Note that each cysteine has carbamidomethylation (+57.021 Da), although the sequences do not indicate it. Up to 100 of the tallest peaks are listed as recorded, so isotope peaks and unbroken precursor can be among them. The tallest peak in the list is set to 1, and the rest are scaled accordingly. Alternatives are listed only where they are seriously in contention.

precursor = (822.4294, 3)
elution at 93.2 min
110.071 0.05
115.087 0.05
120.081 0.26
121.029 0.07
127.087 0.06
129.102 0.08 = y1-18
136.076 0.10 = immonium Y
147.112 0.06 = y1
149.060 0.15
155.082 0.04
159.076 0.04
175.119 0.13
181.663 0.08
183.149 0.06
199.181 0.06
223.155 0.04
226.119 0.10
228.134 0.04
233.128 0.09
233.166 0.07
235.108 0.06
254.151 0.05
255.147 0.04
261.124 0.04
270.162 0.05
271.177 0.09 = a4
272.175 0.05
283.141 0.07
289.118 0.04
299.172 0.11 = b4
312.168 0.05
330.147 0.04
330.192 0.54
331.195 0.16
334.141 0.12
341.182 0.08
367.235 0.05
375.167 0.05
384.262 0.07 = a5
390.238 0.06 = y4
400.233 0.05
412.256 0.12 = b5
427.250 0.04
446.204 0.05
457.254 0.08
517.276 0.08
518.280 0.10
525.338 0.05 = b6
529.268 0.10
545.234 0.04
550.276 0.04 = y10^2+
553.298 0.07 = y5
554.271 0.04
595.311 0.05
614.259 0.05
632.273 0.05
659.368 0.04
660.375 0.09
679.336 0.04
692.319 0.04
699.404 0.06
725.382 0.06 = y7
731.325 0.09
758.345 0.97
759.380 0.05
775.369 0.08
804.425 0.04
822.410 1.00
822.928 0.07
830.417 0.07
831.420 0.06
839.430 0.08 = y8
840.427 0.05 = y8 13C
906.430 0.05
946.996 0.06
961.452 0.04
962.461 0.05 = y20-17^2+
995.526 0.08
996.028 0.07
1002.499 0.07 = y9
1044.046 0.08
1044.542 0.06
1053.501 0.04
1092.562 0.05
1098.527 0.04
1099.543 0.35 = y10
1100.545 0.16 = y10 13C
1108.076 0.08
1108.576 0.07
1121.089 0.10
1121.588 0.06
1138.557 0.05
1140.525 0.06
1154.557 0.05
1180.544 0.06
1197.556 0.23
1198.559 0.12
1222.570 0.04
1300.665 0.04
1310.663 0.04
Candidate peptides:
1. AGGILISGSAAGNSPIPYNATYAATK, 0.90
Molecular formula: C109H173N29O36
Calculated mass: 2464.2598 Da
Matched intensity: 18%
Bond coverage: 10 of 25
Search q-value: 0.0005
Species: Mycobacterium tuberculosis
Observed mass: 2464.266 Da
Likely also present: AYLYGLMAGGEAGVNR [z=2] - y1 175.12, b2 235.11, y8 759.38, y9 830.42, y10 961.45, b12 1197.56

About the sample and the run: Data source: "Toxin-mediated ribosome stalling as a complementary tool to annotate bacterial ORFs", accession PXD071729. The sample was taken from Mycobacterium tuberculosis H37Rv. For digestion, trypsin was used. MS/MS acquired on Orbitrap Eclipse.